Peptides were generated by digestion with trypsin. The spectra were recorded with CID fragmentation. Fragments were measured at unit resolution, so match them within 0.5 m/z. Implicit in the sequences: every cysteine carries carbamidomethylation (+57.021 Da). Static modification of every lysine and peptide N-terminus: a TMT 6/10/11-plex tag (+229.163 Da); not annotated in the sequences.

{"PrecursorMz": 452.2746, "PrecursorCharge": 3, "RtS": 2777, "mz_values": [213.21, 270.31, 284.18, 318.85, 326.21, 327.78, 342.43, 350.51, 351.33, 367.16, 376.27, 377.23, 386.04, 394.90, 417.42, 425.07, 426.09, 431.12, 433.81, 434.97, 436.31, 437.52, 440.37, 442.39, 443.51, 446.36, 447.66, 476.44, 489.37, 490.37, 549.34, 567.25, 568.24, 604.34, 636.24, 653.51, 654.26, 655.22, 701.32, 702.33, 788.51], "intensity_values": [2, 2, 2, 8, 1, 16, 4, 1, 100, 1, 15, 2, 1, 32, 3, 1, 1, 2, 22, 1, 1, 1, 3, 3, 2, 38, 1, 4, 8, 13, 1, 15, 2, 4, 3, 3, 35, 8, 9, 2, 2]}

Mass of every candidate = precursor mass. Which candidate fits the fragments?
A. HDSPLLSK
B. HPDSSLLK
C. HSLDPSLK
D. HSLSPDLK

D
The b and y ions that match come to 5 for A, 7 for B, 9 for C and 14 for D.

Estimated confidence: high
Peak annotations: 489.37 y2 +LK, 604.34 y3 +D, 701.32 y4 +P, 351.33 y4(2+), 394.90 y5(2+) +S, 567.25 b3 +HSL, 654.26 b4 +S, 327.78 b4(2+), 433.81 b6(2+) +PD, 490.37 b7(2+) +L, 442.39 y6-18(2+), 636.24 b4-18, 318.85 b4-18(2+), 376.27 y1 or b5(2+), 446.36 precursor-18(3+), 568.24 b3 M+1, 655.22 b4 M+1, 702.33 y4 M+1